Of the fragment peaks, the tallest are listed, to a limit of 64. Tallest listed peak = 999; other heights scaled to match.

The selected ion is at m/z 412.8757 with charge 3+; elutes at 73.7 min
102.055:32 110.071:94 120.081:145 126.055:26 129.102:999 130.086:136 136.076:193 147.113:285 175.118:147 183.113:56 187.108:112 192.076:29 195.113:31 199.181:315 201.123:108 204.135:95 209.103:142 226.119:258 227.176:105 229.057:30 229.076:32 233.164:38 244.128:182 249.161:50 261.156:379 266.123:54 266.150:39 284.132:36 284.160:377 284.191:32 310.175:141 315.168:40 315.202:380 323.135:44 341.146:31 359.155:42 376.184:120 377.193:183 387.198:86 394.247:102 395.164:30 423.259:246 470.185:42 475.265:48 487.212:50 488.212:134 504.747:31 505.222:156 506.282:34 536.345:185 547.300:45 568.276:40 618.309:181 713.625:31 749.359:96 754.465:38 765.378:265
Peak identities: 147.113 -> y(1) +K, 261.156 -> y(2) +N, 376.184 -> y(3) +D, 505.222 -> y(4) +E, 618.309 -> y(5) +I, 765.378 -> y(6) +F, 129.102 -> y(1)-H2O, 130.086 -> y(1)-NH3, 244.128 -> y(2)-NH3, 359.155 -> y(3)-NH3, 487.212 -> y(4)-H2O, 201.123 -> a(2), 102.055 -> E immonium, 120.081 -> F immonium
Peptide matches:
1. LDDKFIEDNK (confidence 0.99)
Modifications: none; Monoisotopic mass: 1235.6034 Da; Share of listed intensity explained: 42%; Backbone bonds with an ion: 6 of 9; From protein: Cytochrome d ubiquinol oxidase, subunit II (VC_1843, Q9KR04); Organism: Vibrio cholerae; Neutral mass: 1235.605 Da

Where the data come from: Sample origin: Vibrio cholerae O1 biovar El Tor str. N16961. The sample: material: cell lysate immunoprecipitate; genotype: wild type with empty vector control; treatment: anti-FLAG pull-down; medium: LB; time: mid-log phase. Digestion was done with trypsin. Note that the data were acquired on Q Exactive Plus with HCD fragmentation.